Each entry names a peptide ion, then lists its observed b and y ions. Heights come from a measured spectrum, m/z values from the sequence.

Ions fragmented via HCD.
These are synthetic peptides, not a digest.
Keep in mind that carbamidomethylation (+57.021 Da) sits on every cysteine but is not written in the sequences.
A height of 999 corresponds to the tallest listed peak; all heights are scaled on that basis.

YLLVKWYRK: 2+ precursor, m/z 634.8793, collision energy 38
- 277.1547  999 b2
- 652.3566  998 y4
- 780.4515  754 y5
- 992.6040  648 y7
- 879.5200  619 y6
- 390.2387  168 b3
- 466.2773  141 y3
- 147.1128  85 y1
- 390.7294  82 y5^2
- 1105.6881  65 y8
- 440.2636  59 y6^2
- 303.2139  56 y2
- 496.8056  54 y7^2
- 553.3477  37 y8^2
- 489.3072  37 b4
- 483.7760  15 b7^2

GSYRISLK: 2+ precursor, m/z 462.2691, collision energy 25
- 777.4254  999 b7
- 147.1128  623 y1
- 664.3413  360 b6
- 260.1969  138 y2
- 433.7584  99 y7^2
- 464.2252  95 b4
- 577.3093  94 b5
- 779.4774  85 y6
- 390.2423  79 y6^2
- 347.2289  58 y3
- 332.6743  54 b6^2
- 145.0608  54 b2
- 460.3130  52 y4
- 616.4141  46 y5
- 389.2163  11 b7^2

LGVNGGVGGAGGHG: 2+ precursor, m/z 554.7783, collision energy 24
- 512.2212  999 y7
- 839.3754  731 y11
- 725.3325  583 y10
- 668.3110  330 y9
- 270.1812  259 b3
- 469.7256  248 y12^2
- 384.2242  232 b4
- 611.2896  199 y8
- 455.1997  159 y6
- 420.1914  154 y11^2
- 171.1128  150 b2
- 498.2363  131 y13^2
- 517.2623  120 b13^2
- 995.4653  114 y13
- 327.1411  103 y4
- 597.3355  95 b7
- 441.2456  70 b5
- 398.1783  58 y5
- 213.0982  45 y2
- 938.4438  32 y12
- 654.3569  28 b8
- 270.1197  27 y3
- 782.4155  18 b10
- 363.1699  12 y10^2

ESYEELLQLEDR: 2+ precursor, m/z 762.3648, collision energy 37
- 773.4152  999 y6
- 886.4993  671 y7
- 175.1190  638 y1
- 1015.5419  622 y8
- 660.3311  511 y5
- 1144.5845  452 y9
- 532.2725  436 y4
- 290.1459  423 y2
- 419.1885  190 y3
- 1307.6478  133 y10
- 217.0819  129 b2
- 380.1452  86 b3
- 509.1878  77 b4
- 638.2304  25 b5
- 1394.6798  25 y11
- 751.3145  10 b6

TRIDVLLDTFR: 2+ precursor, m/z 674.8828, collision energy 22
- 423.2350  999 y3
- 926.5306  565 b8
- 486.2671  369 b4
- 863.4985  245 y7
- 175.1190  106 y1
- 258.1561  87 b2
- 1091.6095  78 y9
- 1174.6466  58 b10
- 811.5036  47 b7
- 764.4301  46 y6
- 585.3355  41 b5
- 651.3461  39 y5
- 538.2620  39 y4
- 978.5255  32 y8
- 1027.5782  29 b9
- 624.3589  27 y10^2
- 698.4196  27 b6
- 322.1874  17 y2

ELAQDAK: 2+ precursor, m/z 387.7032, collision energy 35
- 218.1499  999 y2
- 532.2725  885 y5
- 147.1128  671 y1
- 333.1768  554 y3
- 461.2354  300 y4

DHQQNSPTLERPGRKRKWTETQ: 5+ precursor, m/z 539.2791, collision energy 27
- 661.7009  999 y16^3
- 355.6463  228 b6^2
- 690.7116  151 y17^3
- 147.0764  138 y1
- 253.0931  122 b2
- 623.2532  116 b5
- 509.2103  90 b4
- 381.1517  71 b3
- 312.1302  45 b5^2

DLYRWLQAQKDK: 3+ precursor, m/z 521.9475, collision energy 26
- 668.3621  999 y10^2
- 589.3304  335 y5
- 229.1183  217 b2
- 717.3890  175 y6
- 709.3647  142 b11^2
- 586.8304  137 y9^2
- 847.4461  119 b6
- 734.3621  112 b5
- 147.1128  104 y1
- 488.2560  104 b7^2
- 518.2933  97 y4
- 424.2267  77 b6^2
- 295.1689  68 y5^2
- 359.1981  64 y6^2
- 367.6847  58 b5^2
- 548.2827  51 b4
- 390.2347  48 y3
- 262.1397  37 y2
- 523.7745  35 b8^2
- 975.5047  30 b7
- 415.7402  24 y7^2
- 724.9041  15 y11^2
- 830.4730  13 y7
- 508.7798  13 y8^2
- 259.6503  11 y4^2
- 1174.6003  11 b9
- 1046.5417  11 b8
- 392.1816  9 b3
- 651.8513  8 b10^2
- 274.6450  7 b4^2
- 1016.5524  5 y8

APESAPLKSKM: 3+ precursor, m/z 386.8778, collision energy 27
- 703.4171  999 y6
- 544.2944  969 y10^2
- 352.2122  939 y6^2
- 495.7681  861 y9^2
- 493.2803  694 y4
- 385.1718  604 b4
- 861.4863  458 y8
- 431.2468  441 y8^2
- 365.1853  420 y3
- 150.0583  312 y1
- 169.0972  307 b2
- 387.7307  222 y7^2
- 606.3643  200 y5
- 774.4542  194 y7
- 990.5289  172 y9
- 456.2089  115 b5
- 278.1533  114 y2
- 247.1438  57 y4^2
- 298.1397  31 b3

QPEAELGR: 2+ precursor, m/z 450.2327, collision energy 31
- 674.3468  999 y6
- 345.2245  724 y3
- 545.3042  612 y5
- 474.2671  596 y4
- 232.1404  582 y2
- 175.1190  220 y1
- 386.2034  133 y7^2
- 771.3995  101 y7
- 725.3464  55 b7
- 226.1186  23 b2

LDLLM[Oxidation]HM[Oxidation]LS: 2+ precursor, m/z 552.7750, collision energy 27
- 229.1183  999 b2
- 443.7117  721 b7^2
- 342.2024  717 b3
- 650.2637  631 y5
- 763.3477  541 y6
- 438.7195  512 y7^2
- 876.4318  455 y7
- 503.2282  433 y4
- 991.4587  389 y8
- 500.2537  294 b8^2
- 886.4161  271 b7
- 219.1339  120 y2
- 455.2864  96 b4
- 106.0499  79 y1
- 366.1693  69 y3
- 370.1940  67 b6^2
- 739.3807  59 b6
- 602.3218  57 b5
- 382.1775  52 y6^2
- 496.2330  50 y8^2
- 999.5002  29 b8
- 110.0706  8 H immonium

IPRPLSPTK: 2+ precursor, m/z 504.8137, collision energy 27
- 448.2716  999 y8^2
- 664.4141  819 b6
- 147.1128  699 y1
- 862.5145  685 b8
- 345.2133  499 y3
- 895.5359  330 y8
- 642.3821  198 y6
- 577.3820  187 b5
- 367.2452  170 b3
- 432.2453  160 y4
- 431.7609  103 b8^2
- 798.4832  94 y7
- 248.1605  92 y2
- 381.2371  74 b7^2
- 332.7107  60 b6^2
- 399.7452  49 y7^2
- 211.1441  39 b2
- 464.2980  16 b4

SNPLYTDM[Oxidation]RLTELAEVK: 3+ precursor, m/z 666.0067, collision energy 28
- 792.9005  999 y13^2
- 897.9689  972 y15^2
- 711.3689  379 y12^2
- 849.4426  356 y14^2
- 603.3315  306 y10^2
- 202.0822  294 b2
- 147.1128  187 y1
- 246.1812  180 y2
- 775.8796  83 b13^2
- 660.8450  76 y11^2
- 299.1350  72 b3
- 559.3450  60 y5
- 446.2609  31 y4
- 575.2824  28 b5
- 375.2238  24 y3

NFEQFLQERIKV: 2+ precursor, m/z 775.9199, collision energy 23
- 1305.6586  999 b10
- 262.1186  875 b2
- 645.3643  851 y10^2
- 1032.6200  811 y8
- 772.4676  784 y6
- 885.5516  748 y7
- 717.3804  741 b11^2
- 1160.6786  624 y9
- 1289.7212  564 y10
- 246.1812  554 y2
- 391.1612  553 b3
- 644.4090  504 y5
- 596.7909  462 b9^2
- 666.2882  419 b5
- 519.2198  402 b4
- 515.3664  369 y4
- 718.8984  358 y11^2
- 580.8430  284 y9^2
- 779.3723  282 b6
- 653.3329  229 b10^2
- 1192.5746  210 b9
- 359.2653  195 y3
- 907.4308  117 b7